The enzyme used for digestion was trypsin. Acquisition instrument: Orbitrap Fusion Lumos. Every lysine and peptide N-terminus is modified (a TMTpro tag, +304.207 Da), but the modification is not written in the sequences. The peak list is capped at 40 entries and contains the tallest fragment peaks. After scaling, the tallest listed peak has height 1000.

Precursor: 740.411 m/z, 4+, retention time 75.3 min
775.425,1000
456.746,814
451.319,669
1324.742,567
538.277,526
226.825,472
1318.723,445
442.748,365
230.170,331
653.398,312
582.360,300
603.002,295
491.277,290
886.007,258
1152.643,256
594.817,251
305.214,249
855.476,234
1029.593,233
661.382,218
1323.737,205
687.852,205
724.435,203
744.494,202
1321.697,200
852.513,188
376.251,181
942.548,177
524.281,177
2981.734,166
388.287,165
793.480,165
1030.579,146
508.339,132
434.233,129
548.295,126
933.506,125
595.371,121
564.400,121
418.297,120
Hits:
- AN[Deamidated]GLNHYLADKPTVMAAMK (high, 99%)
Formula: C113[13C]21H219N27[15N]6O36S2 | Monoisotopic mass: 2957.6289 Da | Explained intensity: 58% | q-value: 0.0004 | Precursor neutral mass: 2957.615 Da
Identified fragments:
intact tag 305.214
b1 376.251
y1 451.319
b6²⁺ 456.746
b2 491.277
b7²⁺ 538.277
b3 548.295
y2 582.360
b8²⁺ 594.817
b11³⁺ 603.002
y3 653.398
b4 661.382
b10²⁺ 687.852
y4 724.435
b5 775.425
y5 855.476
y11²⁺ 886.007
y12²⁺ 942.548
y8 1152.643